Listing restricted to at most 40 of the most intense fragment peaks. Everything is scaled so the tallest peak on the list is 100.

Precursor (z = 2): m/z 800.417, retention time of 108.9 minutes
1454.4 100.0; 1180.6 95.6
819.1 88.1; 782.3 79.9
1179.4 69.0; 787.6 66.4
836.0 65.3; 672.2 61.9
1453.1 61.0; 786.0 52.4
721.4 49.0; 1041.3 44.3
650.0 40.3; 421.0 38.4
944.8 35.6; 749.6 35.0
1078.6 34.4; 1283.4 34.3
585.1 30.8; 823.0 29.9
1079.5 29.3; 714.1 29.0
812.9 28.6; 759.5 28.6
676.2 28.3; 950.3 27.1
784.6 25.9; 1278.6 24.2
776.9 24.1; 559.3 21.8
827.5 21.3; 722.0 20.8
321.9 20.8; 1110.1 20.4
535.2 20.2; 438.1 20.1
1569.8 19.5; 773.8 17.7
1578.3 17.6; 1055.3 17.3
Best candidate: SAYVTQYDILEGIK, probability 99%
Calculated mass: 1598.8192 Da
Bond coverage: 9 of 13
Order taken from the database: S1-A2, L10-E11, G12-K14
What each peak is:
1454.4 100.0 unknown; 1180.6 95.6 unknown
819.1 88.1 unknown; 782.3 79.9 unknown
1179.4 69.0 y10+; 787.6 66.4 y7+
836.0 65.3 unknown; 672.2 61.9 y6+
1453.1 61.0 unknown; 786.0 52.4 unknown
721.4 49.0 y12++; 1041.3 44.3 b9+
650.0 40.3 b6+; 421.0 38.4 b4+
944.8 35.6 unknown; 749.6 35.0 unknown
1078.6 34.4 y9+; 1283.4 34.3 b11+
585.1 30.8 unknown; 823.0 29.9 unknown
1079.5 29.3 y9+ iso1; 714.1 29.0 unknown
812.9 28.6 unknown; 759.5 28.6 unknown
676.2 28.3 unknown; 950.3 27.1 y8+
784.6 25.9 unknown; 1278.6 24.2 y11+
776.9 24.1 unknown; 559.3 21.8 y5+
827.5 21.3 unknown; 722.0 20.8 unknown
321.9 20.8 b3+; 1110.1 20.4 unknown
535.2 20.2 unknown; 438.1 20.1 unknown
1569.8 19.5 unknown; 773.8 17.7 unknown
1578.3 17.6 unknown; 1055.3 17.3 unknown

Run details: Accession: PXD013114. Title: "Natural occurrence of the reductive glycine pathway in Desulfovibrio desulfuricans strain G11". This one is from Desulfovibrio falkowii. Experimental condition: strain: G11 (DSM 7057); material: cells; medium: heterotrophic (acetate/H2/CO2/sulphate); time: late exponential phase. The proteins underwent trypsin digestion. Which instrument and fragmentation? LTQ Orbitrap and CID. Low-resolution MS/MS; allow 0.5 m/z on fragment masses.